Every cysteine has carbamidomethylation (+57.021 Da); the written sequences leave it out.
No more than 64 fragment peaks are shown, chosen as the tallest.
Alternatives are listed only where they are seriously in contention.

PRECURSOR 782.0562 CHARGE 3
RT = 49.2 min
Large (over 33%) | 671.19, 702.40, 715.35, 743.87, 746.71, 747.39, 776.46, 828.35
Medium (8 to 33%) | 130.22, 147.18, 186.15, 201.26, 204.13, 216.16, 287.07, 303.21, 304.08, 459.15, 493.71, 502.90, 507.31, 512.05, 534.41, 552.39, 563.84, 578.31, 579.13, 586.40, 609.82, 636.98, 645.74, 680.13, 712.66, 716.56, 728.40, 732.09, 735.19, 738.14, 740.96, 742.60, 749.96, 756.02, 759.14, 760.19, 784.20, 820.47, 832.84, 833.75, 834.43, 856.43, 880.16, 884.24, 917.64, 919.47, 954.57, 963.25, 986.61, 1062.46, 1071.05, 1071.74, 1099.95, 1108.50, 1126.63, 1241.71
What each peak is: 147.18 [y1], 204.13 [y2], 507.31 [y5], 578.31 [y6], 715.35 [y7], 828.35 [y8], 1126.63 [y11], 563.84 [y11²⁺], 1241.71 [y12], 671.19 [y13²⁺], 880.16 [y17²⁺], 743.87 [y21³⁺], 586.40 [b5], 502.90 [b9²⁺], 609.82 [b11²⁺], 702.40 [b13²⁺], 759.14 [b14²⁺], 884.24 [b16²⁺], 919.47 [b17²⁺], 963.25 [b18²⁺], 1071.05 [b20²⁺], 186.15 [y2-H2O], 749.96 [b14-H2O²⁺], 216.16 [a2], 776.46 [prec-H2O³⁺]
Best candidate: DKRGESPFSVDANLLHASSEGK
Confidence: firm
Bond coverage: 13 of 21 | Taxon: Methylorubrum extorquens | Residues the ladder does not order: K2-E5, S6-S9, A12-N13, S19-E20

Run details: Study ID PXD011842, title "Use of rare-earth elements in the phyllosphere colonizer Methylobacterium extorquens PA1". The sample was taken from Methylorubrum extorquens PA1. Digest: trypsin. The fragmentation method was HCD, and the measurements were made on Orbitrap Fusion. Low-resolution MS/MS; allow 0.5 m/z on fragment masses.